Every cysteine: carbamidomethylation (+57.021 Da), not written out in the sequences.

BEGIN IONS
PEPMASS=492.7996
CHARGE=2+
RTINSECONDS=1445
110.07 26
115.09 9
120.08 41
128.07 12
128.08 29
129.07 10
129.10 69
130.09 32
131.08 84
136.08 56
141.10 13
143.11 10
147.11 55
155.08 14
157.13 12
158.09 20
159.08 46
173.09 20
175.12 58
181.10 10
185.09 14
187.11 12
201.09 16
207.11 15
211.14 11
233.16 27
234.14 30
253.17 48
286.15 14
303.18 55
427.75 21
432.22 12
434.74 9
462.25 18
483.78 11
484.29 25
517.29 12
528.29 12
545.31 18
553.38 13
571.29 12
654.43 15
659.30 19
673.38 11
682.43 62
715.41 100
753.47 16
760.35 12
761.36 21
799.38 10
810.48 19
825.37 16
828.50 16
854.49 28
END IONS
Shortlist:
1. IRGLLEAGR [99%]
Modified residues: none; Monoisotopic mass: 983.5876 Da; Share of listed intensity explained: 38%; Bonds covered: 6 of 8; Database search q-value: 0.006; Taxon: Mus musculus; Measured neutral mass: 983.585 Da; Order not shown by the fragments: I1-R2, G3-L4
Annotation: 175.12 [y1+] | 303.18 [y3+] | 432.22 [y4+] | 545.31 [y5+] | 715.41 [y7+] | 553.38 [b5+] | 682.43 [b6+] | 753.47 [b7+] | 810.48 [b8+] | 158.09 [y1-NH3+] | 286.15 [y3-NH3+] | 854.49 [y8-NH3+] | 427.75 [y8-NH3++] | 253.17 [b2-NH3+] | 654.43 [a6+] | 484.29 [precursor-NH3++]

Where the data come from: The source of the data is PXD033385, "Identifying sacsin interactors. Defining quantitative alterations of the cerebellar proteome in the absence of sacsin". The study covers Homo sapiens and Mus musculus. Conditions of this sample: strain: C57BL/6; material: cerebellum; genotype: Sacs knockout; extract: whole tissue lysate (8 M urea); method: Orbitrap Exploris 480. Protein digestion was performed with trypsin. The technique used to fragment the peptides was HCD.